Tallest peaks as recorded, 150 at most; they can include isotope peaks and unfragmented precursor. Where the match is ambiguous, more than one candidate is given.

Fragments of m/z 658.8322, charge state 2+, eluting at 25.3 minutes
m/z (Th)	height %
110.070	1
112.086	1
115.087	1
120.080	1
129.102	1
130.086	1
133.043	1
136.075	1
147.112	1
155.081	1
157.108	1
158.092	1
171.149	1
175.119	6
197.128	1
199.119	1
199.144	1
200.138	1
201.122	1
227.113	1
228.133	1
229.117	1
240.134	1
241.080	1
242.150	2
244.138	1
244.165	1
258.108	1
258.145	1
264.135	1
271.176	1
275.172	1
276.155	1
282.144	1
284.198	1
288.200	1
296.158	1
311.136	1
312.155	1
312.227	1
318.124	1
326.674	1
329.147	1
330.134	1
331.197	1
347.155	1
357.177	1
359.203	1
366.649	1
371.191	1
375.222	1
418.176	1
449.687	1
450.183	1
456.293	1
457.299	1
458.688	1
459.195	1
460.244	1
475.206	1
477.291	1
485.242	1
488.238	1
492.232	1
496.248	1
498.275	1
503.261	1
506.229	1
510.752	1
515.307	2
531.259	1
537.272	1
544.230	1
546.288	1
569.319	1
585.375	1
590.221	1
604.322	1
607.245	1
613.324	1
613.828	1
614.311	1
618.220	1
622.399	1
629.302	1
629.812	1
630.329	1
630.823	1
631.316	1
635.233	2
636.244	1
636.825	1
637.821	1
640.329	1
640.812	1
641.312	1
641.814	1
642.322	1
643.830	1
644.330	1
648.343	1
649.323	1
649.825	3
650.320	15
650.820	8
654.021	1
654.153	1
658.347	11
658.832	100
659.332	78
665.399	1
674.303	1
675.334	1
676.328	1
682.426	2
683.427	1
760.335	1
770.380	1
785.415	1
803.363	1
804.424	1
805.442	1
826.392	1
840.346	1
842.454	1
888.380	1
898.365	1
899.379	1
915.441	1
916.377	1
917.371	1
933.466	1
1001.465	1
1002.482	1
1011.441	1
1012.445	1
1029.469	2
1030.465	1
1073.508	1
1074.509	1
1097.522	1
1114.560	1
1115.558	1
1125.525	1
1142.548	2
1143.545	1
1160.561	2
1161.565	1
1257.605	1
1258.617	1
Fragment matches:
175.12	y1+ +R
288.20	y2+ +L
585.38	y5+ +PSL
682.43	y6+ +P
842.45	y7+ +C[Carbamidomethyl]
1002.48	y8+ +C[Carbamidomethyl]
1073.51	y9+ +A
537.27	y9++
1160.56	y10+ +S
244.14	b2+ +RS
475.21	b4+ +AC[Carbamidomethyl]
635.23	b5+ +C[Carbamidomethyl]
318.12	b5++
366.65	b6++ +P
916.38	b8+ +PS
458.69	b8++
1029.47	b9+ +L
1142.55	b10+ +L
157.11	y1-H2O+
158.09	y1-NH3+
271.18	y2-NH3+
665.40	y6-NH3+
227.11	b2-NH3+
618.22	b5-NH3+
898.37	b8-H2O+
449.69	b8-H2O++
450.18	b8-NH3++
1011.44	b9-H2O+
1012.45	b9-NH3+
506.23	b9-H2O++
1125.53	b10-NH3+
607.25	a5+
888.38	a8+
1001.47	a9+
649.83	parent-H2O++
650.32	parent-NH3++
658.83	parent++
201.12	internal SL
264.14	internal PPS-H2O
282.14	internal PPS
112.09	immonium R-NH3
133.04	immonium C(cam)
650.82	parent-NH3++ isotope
659.33	parent++ isotope
683.43	y6+ isotope
1030.47	b9+ isotope
1074.51	y9+ isotope
1143.55	b10+ isotope
1161.57	y10+ isotope
Top hit: RSAC[Carbamidomethyl]C[Carbamidomethyl]PPSLLR
Confidence: 99%
Could also be: none close
Elemental formula: C53H93N19O16S2; Bonds covered: 9 of 10

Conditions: Conditions of this sample: run type: standard. The spectra were recorded with HCD fragmentation. These are synthetic peptides, not a digest.